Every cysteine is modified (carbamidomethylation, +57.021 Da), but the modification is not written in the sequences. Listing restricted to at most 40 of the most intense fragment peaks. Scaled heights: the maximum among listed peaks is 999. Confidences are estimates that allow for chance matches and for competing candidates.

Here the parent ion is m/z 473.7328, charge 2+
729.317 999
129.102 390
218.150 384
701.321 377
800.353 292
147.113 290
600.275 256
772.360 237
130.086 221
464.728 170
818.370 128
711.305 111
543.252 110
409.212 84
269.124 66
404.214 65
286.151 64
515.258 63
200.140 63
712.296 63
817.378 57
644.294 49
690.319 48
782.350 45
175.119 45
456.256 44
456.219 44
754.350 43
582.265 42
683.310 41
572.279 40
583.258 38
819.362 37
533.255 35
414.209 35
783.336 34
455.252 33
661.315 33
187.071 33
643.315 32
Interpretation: ERQEGEAK
Reliability: 99%
Not ruled out: none found
Molecular formula: C37H63N13O16
Calculated mass: 945.4516 Da
Precursor error: -0.6 ppm
Cleavages seen: 7 of 7
Precursor neutral mass: 945.451 Da
Stretches of unproven order: none
Peaks accounted for: y1 147.113; y2 218.150; y4 404.214; y5 533.255; y6 661.315; y7^2+ 409.212; b2 286.151; b3 414.209; b4 543.252; b5 600.275; b6 729.317; b7 800.353; y1-H2O 129.102; y1-NH3 130.086; y2-H2O 200.140; y6-NH3 644.294; b2-NH3 269.124; b5-H2O 582.265; b6-H2O 711.305; b6-NH3 712.296; b7-H2O 782.350; a4 515.258; a5 572.279; a6 701.321; a7 772.360; precursor-H2O^2+ 464.728; int(EG) 187.071

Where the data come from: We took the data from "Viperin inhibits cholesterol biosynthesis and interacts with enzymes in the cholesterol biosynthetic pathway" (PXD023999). The origin of the sample is Homo sapiens. Experimental condition: strain: HEK293T; material: cells; genotype: 3x-FLAG empty vector; treatment: anti-FLAG pull-down; extract: anti-FLAG immunoprecipitation. Peptides were generated by digestion with trypsin. The mass spectrometer used was Orbitrap Fusion, with HCD as the fragmentation method.